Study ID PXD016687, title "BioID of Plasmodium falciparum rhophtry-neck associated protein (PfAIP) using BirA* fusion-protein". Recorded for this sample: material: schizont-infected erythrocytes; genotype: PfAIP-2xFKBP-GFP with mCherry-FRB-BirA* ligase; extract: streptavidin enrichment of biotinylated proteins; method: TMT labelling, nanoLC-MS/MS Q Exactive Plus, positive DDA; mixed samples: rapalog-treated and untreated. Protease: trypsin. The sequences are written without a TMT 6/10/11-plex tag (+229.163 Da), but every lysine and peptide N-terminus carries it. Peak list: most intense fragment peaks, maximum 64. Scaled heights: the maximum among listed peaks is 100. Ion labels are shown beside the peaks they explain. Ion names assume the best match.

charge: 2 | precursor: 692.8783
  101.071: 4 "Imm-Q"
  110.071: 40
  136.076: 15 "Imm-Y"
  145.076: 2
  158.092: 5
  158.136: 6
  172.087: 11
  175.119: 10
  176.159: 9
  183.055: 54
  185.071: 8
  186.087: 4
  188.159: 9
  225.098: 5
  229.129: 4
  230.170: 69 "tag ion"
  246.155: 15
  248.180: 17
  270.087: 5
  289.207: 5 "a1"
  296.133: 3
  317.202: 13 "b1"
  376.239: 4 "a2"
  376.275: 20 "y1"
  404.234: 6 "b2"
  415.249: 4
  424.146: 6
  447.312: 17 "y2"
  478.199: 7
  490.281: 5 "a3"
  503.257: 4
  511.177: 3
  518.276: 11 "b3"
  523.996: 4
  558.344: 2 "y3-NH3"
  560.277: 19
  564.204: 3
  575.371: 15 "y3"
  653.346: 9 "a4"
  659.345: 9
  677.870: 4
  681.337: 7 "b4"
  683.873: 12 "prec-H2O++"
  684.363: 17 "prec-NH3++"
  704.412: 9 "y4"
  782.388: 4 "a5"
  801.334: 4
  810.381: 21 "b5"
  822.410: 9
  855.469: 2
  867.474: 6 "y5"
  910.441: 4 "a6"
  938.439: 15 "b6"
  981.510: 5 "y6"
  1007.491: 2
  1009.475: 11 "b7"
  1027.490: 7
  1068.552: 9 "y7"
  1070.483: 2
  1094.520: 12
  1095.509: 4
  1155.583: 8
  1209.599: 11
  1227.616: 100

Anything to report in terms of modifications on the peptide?
Modifications to report: none.

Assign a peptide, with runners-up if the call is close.
SSNYEQAK
Match probability: 99%